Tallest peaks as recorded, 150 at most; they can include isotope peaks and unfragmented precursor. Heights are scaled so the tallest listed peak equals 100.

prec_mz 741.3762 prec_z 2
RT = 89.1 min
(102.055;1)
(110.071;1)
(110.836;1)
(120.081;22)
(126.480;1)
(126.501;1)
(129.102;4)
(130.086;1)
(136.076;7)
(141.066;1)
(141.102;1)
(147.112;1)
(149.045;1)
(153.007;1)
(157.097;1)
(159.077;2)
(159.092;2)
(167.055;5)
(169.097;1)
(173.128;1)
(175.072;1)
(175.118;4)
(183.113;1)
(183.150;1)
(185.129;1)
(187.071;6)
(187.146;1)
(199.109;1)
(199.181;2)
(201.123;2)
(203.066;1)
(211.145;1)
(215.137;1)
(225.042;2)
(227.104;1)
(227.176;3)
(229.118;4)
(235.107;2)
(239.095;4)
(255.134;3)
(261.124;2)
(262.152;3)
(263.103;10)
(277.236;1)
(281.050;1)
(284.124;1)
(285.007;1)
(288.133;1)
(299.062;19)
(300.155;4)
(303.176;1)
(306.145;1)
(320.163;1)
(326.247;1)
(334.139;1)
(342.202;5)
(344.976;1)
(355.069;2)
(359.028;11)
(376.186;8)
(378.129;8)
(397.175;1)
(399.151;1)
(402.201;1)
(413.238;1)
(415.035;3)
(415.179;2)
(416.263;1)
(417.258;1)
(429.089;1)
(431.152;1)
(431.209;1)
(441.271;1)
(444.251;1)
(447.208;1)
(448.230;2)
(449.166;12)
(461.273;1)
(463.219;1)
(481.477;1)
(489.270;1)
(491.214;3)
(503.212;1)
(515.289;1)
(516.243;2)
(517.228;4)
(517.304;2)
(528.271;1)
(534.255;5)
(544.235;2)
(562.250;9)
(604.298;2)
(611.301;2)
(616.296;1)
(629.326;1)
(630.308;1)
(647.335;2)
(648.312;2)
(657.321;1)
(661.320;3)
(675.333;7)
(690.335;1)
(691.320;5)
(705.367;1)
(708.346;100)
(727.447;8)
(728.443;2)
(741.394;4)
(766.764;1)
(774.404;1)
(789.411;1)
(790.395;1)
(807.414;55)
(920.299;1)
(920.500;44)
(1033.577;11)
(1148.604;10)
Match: ADFDLLVPYWSR
Reliability: 0.99
Theoretical neutral mass: 1480.7351 Da | Species: Sordaria macrospora | Order taken from the database: A1-D2
Annotation: 120.081 F immonium, 136.076 Y immonium, 159.077 a2, 159.092 W immonium, 175.118 y1, 187.071 b2, 199.181 internal LL-CO, 201.123 internal DL-CO, 227.176 internal LL, 229.118 internal DL, 235.107 internal DF-CO, 261.124 internal PY, 262.152 y2, 263.103 internal DF, 306.145 a3, 334.139 b3, 342.202 internal DLL, 376.186 internal FDL, 378.129 internal DFD, 431.152 b4-H2O, 431.209 y3-NH3, 441.271 internal DLLV, 448.230 y3, 449.166 b4, 489.270 internal FDLL, 491.214 internal DFDL, 534.255 a5, 544.235 b5-H2O, 562.250 b5, 611.301 y4, 647.335 a6, 657.321 b6-H2O, 675.333 b6, 690.335 y5-H2O, 691.320 y5-NH3, 708.346 y5, 774.404 b7, 789.411 y6-H2O, 790.395 y6-NH3, 807.414 y6, 920.500 y7, 1033.577 y8, 1148.604 y9

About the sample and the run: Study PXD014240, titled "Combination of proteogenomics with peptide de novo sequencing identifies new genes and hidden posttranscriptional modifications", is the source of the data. Taxonomy: Sordaria macrospora. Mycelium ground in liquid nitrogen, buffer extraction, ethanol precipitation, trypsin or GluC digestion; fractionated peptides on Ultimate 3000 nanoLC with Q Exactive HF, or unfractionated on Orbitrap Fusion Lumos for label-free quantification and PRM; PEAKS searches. Cleavage enzyme: trypsin.